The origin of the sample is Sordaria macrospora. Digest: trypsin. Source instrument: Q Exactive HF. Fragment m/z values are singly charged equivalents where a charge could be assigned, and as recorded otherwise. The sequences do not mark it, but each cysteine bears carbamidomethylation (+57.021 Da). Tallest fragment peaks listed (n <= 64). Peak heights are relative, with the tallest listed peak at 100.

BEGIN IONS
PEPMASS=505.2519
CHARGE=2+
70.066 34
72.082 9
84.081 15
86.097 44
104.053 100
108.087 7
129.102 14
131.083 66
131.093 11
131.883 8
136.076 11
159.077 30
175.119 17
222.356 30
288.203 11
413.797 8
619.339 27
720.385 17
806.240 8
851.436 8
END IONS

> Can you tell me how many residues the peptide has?
9 residues.

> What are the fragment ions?
m/z 175.119: y1 +R
m/z 288.203: y2 +L
m/z 619.339: y5 +TTE
m/z 720.385: y6 +T
m/z 851.436: y7 +M
m/z 159.077: b2 +SA
m/z 131.083: a2
m/z 86.097: imm. L/I
m/z 104.053: imm. M

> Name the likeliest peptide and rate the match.
SAMTTTELR [almost certain]

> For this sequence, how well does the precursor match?
Compared with the calculated m/z (505.2528), the error amounts to -1.7 ppm.

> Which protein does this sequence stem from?
Probable alpha/beta-glucosidase agdC (SMACR_08332, A0A8S8ZNX0), residues 819 to 827.

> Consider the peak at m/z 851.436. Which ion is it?
m/z 851.436 = y7; the last 7 residues (MTTTELR), charge 1+.